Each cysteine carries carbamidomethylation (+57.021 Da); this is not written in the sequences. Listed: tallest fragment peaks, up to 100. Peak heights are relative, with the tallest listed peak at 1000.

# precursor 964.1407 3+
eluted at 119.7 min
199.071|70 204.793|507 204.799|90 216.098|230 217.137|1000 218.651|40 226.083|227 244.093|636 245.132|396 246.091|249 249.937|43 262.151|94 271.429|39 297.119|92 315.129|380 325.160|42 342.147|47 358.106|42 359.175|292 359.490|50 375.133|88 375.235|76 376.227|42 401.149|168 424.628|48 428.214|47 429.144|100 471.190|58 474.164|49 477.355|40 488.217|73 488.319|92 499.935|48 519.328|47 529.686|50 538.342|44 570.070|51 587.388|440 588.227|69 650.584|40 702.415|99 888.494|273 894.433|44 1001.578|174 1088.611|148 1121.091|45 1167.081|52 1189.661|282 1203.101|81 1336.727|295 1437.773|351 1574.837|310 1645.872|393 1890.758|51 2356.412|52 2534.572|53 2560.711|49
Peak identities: 216.10 -> internal-NE-CO | 217.14 -> a2 | 226.08 -> internal-NE-H2O | 244.09 -> internal-NE | 245.13 -> b2 | 246.09 -> internal-MN | 262.15 -> y2 | 297.12 -> internal-NEA-H2O | 315.13 -> internal-NEA | 342.15 -> b3-NH3 | 359.18 -> b3 | 375.13 -> internal-MNE | 375.24 -> y3 | 471.19 -> b4-NH3 | 488.22 -> b4 | 488.32 -> y4 | 587.39 -> y5 | 702.42 -> y6 | 888.49 -> y7 | 1001.58 -> y8 | 1088.61 -> y9 | 1189.66 -> y10 | 1336.73 -> y11 | 1437.77 -> y12 | 1574.84 -> y13 | 1645.87 -> y14
Call: LMNEAGESDQAVAHTFTSIWDVLLSR (secure, 99%)
Modifications: none
Elemental formula: C126H196N34O42S
Theoretical neutral mass: 2889.3967 Da
Observed mass: 2889.400 Da
Residues whose order the peaks leave open: L1-M2, A5-V12, S25-R26

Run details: Protein cleavage by trypsin. Data acquired on Q Exactive.